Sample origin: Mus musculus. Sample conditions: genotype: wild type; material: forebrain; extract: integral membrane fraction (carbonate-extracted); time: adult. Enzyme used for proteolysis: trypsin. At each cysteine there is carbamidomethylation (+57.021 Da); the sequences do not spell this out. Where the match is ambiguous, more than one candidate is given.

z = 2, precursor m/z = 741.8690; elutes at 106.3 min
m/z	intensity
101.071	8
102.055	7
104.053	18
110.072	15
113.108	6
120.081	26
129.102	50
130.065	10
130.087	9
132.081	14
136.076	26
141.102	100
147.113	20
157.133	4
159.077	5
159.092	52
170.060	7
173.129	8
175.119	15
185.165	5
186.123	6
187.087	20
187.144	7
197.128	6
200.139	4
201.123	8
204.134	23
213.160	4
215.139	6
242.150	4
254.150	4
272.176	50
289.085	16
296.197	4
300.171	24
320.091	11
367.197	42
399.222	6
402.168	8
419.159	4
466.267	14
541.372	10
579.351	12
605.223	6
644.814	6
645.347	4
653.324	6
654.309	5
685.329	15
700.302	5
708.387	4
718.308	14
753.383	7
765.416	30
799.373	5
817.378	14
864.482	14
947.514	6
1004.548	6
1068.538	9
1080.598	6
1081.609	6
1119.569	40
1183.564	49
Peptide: IWN[Deamidated]GM[Oxidation]VGELVYGK - 0.99
Modifications: deamidation on N3 and oxidation on M5
Monoisotopic mass: 1481.7225 Da
Precursor error: +0.7 ppm
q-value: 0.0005
Precursor neutral mass: 1481.723 Da
Order not fixed by the main ion series: G4-M5
Explained peaks: y(1) = 147.113, y(2) = 204.134, y(3) = 367.197, y(4) = 466.267, y(5) = 579.351, y(6) = 708.387, y(7) = 765.416, y(8) = 864.482, y(10) = 1068.538, y(11) = 1183.564, y(12)^2 = 685.329, b(2) = 300.171, y(1)-18 = 129.102, y(1)-17 = 130.087, y(2)-18 = 186.123, y(9)-64 = 947.514, y(10)-64 = 1004.548, y(11)-64 = 1119.569, y(12)-64^2 = 653.324, a(2) = 272.176, int(LV-28) = 185.165, int(LV) = 213.160, int(N[Deamidated]GM[Oxidation]) = 320.091, int(VGEL) = 399.222, int(N[Deamidated]GM[Oxidation]V) = 419.159, Imm-E = 102.055, Imm-M = 104.053, Imm-Y = 136.076, Imm-W = 159.092